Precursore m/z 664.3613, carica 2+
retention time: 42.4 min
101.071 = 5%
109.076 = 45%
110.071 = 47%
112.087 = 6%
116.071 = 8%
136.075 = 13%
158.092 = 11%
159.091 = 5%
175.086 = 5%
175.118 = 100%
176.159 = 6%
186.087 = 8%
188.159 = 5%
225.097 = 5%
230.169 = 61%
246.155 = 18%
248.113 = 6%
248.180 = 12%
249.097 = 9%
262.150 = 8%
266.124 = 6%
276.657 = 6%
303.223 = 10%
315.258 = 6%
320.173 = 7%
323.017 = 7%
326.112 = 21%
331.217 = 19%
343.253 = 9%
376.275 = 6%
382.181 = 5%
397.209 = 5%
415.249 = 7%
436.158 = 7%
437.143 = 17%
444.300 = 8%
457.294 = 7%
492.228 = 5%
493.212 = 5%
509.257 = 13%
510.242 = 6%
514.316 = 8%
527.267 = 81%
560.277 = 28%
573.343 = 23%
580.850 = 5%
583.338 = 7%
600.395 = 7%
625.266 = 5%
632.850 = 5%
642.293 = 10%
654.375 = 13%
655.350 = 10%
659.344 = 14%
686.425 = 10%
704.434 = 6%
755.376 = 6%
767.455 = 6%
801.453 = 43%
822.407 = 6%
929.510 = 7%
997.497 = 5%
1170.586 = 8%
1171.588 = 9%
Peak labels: {"175.12": "y1 +R", "262.15": "y2 +S", "527.27": "y4 +QH", "642.29": "y5 +N[Deamidated]", "755.38": "y6 +L", "997.50": "y8 +LE", "331.22": "b1 +[TMT6plex]-T", "444.30": "b2 +L", "573.34": "b3 +E", "686.43": "b4 +L", "801.45": "b5 +N[Deamidated]", "929.51": "b6 +Q", "158.09": "y1-NH3", "382.18": "y3-NH3", "509.26": "y4-H2O", "510.24": "y4-NH3", "625.27": "y5-NH3", "303.22": "a1", "655.35": "parent-H2O 2+", "225.10": "int. HS", "266.12": "int. QH", "101.07": "Q immonium", "110.07": "H immonium", "112.09": "R-NH3 immonium", "230.17": "whole tag"}
Candidates:
- [TMT6plex]-TLELN[Deamidated]QHSR, probability 0.99
Modified residues: a TMT 6/10/11-plex tag on the N-terminus and deamidation on N5; Chemical formula: C53[13C]4H95N16[15N]O19; Calculated mass: 1326.7095 Da; Intensity explained: 57%; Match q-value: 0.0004; Organism: Mus musculus; Precursor neutral mass: 1326.708 Da

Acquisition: In terms of species, the sample is from Mus musculus. Sample conditions: material: CD4+ T cell blasts; extract: streptavidin affinity purification; mixed: p110δ-AviTag vs control pull-down, unstimulated vs TCR-stimulated. Proteins were proteolysed with trypsin. Precursors were fragmented using HCD; instrument: Q Exactive Plus.